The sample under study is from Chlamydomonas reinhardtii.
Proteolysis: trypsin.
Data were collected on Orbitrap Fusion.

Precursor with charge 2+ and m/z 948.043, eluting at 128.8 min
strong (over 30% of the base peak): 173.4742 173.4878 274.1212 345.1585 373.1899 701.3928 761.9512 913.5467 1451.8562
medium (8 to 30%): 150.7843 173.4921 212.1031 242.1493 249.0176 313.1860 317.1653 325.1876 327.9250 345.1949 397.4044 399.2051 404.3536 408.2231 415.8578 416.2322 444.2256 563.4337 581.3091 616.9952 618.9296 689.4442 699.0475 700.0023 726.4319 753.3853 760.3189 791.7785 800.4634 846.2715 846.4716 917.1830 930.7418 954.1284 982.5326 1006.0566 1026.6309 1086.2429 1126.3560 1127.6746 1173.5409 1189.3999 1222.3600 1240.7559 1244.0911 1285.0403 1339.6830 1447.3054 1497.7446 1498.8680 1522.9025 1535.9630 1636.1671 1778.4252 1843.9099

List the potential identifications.
MAAVAPNLTILVGELVGAR
P(correct): 99%

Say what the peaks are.
242.1493 (int AAV); 274.1212 (b3+); 313.1860 (int AAVA); 325.1876 (int PNL); 345.1949 (a4+); 373.1899 (b4+); 416.2322 (a5+); 444.2256 (b5+); 701.3928 (y7+); 726.4319 (y14++); 761.9512 (y15++); 800.4634 (y8+); 913.5467 (y9+); 982.5326 (b10+); 1026.6309 (y10+); 1127.6746 (y11+); 1240.7559 (y12+); 1451.8562 (y14+); 1522.9025 (y15+)

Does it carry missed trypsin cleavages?
Missed cleavages: none.

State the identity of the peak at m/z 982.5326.
Peak m/z 982.5326 -> b10+: the first 10 residues (MAAVAPNLTI), charge 1+.

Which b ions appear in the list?
b3, b4, b5 and b10.

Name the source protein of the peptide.
Nop domain-containing protein (CHLRE_10g441400v5, A0A2K3DAI9), residues 278 to 296.